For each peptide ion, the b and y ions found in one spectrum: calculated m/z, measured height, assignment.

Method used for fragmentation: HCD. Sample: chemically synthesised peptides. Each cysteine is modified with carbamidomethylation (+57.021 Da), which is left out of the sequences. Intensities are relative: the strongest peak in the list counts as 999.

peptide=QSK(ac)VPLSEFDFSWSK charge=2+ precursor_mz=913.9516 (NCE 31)
147.113;20 y1 | 216.098;20 b2 | 234.145;60 y2 | 386.203;390 b3 | 420.224;50 y3
485.272;110 b4 | 507.256;90 y4 | 654.325;140 y5 | 671.819;80 y11 2+ | 769.352;70 y6
916.420;80 y7 | 1045.463;40 y8 | 1132.495;170 y9 | 1245.579;50 y10 | 1342.631;999 y11
1441.700;90 y12

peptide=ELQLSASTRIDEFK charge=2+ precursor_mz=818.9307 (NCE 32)
147.113;240 y1 | 243.134;120 b2 | 294.181;390 y2 | 371.193;490 b3 | 423.224;100 y3
484.277;90 b4 | 538.251;80 y4 | 577.296;40 y10 2+ | 633.838;80 y11 2+ | 672.344;30 b12 2+
697.867;280 y12 2+ | 754.409;150 y13 2+ | 807.436;40 y6 | 908.484;30 y7 | 986.527;70 b9
995.516;320 y8 | 1066.553;380 y9 | 1153.585;999 y10 | 1214.638;220 b11 | 1266.669;509 y11
1343.680;240 b12 | 1394.727;130 y12 | 1490.749;90 b13

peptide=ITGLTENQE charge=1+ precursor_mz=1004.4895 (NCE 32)
215.139;387 b2 | 272.160;999 b3 | 276.119;376 y2 | 385.245;215 b4 | 390.162;591 y3
486.292;226 b5 | 519.205;279 y4 | 615.335;193 b6 | 620.252;236 y5 | 729.378;483 b7

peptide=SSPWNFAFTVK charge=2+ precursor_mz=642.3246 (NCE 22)
175.071;30 b2 | 347.229;10 y3 | 555.293;999 y9 2+ | 565.334;20 y5 | 598.809;20 y10 2+
712.403;20 y6 | 826.446;30 y7 | 1012.525;20 y8 | 1109.578;30 y9

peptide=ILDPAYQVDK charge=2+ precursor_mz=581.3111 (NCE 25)
147.113;10 y1 | 227.175;609 b2 | 262.140;20 y2 | 342.202;539 b3 | 361.208;20 y3
410.714;320 y7 2+ | 468.227;280 y8 2+ | 489.267;40 y4 | 510.292;10 b5 | 524.769;20 y9 2+
652.330;60 y5 | 723.367;50 y6 | 820.420;889 y7 | 935.447;999 y8 | 1048.531;130 y9

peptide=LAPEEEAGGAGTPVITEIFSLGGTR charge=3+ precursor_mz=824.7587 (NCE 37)
175.119;180 y1 | 185.128;90 b2 | 276.167;30 y2 | 282.181;40 b3 | 333.188;140 y3
390.210;480 y4 | 503.294;190 y5 | 590.326;529 y6 | 669.309;50 b6 | 737.394;999 y7
740.346;60 b7 | 850.478;579 y8 | 854.389;80 b9 | 925.426;100 b10 | 979.521;320 y9
982.448;40 b11 | 1080.568;639 y10 | 1083.495;150 b12 | 1193.652;290 y11 | 1279.616;70 b14
1292.721;60 y12 | 1389.774;160 y13

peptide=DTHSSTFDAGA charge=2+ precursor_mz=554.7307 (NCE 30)
147.076;999 y2 | 218.114;210 y3 | 315.130;40 b6 2+ | 333.140;30 y4 | 354.141;130 b3
388.664;30 b7 2+ | 441.173;170 b4 | 446.178;270 b8 2+ | 481.696;70 b9 2+ | 510.207;130 b10 2+
528.205;90 b5 | 629.253;210 b6 | 776.321;150 b7 | 891.348;899 b8 | 962.385;330 b9
1019.406;80 b10

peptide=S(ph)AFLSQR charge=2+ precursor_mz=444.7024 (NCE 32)
175.119;130 y1 | 239.043;20 b2 | 303.178;40 y2 | 325.685;20 y5 2+ | 386.111;80 b3
390.210;500 y3 | 503.294;999 y4 | 650.362;280 y5 | 721.399;90 y6

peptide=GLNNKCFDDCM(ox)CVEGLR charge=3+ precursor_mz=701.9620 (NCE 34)
171.113;240 b2 | 175.119;500 y1 | 285.156;90 b3 | 288.203;60 y2 | 345.224;669 y3
367.187;50 y6 2+ | 399.199;40 b4 | 474.267;939 y4 | 520.720;60 y8 2+ | 527.294;60 b5
573.336;549 y5 | 687.324;130 b6 | 733.366;999 y6 | 834.393;60 b7 | 853.344;50 y13 2+
880.402;250 y7 | 949.420;60 b8 | 1040.432;60 y8 | 1064.447;90 b9 | 1155.459;60 y9
1270.486;60 y10 | 1417.554;40 y11